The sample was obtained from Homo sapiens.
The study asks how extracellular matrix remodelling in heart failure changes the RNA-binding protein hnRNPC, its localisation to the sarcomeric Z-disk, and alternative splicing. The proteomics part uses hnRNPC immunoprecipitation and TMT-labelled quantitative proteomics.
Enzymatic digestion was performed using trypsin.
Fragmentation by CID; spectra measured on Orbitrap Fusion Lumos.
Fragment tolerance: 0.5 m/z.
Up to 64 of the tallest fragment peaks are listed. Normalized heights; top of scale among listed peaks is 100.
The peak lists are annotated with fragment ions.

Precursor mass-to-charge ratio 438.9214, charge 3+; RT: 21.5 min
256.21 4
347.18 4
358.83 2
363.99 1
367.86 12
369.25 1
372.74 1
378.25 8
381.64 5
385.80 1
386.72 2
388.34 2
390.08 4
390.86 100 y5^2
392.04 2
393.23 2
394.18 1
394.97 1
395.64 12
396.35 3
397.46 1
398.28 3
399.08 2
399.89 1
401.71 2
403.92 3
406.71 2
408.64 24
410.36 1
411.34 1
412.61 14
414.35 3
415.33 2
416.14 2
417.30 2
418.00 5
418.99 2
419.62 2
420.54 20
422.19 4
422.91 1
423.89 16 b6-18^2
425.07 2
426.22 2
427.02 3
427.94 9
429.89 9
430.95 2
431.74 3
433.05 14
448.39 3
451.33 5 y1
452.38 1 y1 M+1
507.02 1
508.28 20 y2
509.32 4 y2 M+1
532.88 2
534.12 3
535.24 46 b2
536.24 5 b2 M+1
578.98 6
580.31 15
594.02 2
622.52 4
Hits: {"[TMTpro]-ETSANGK[TMTpro]": 0.75, "other": 0.25}
Neutral mass: 1313.742 Da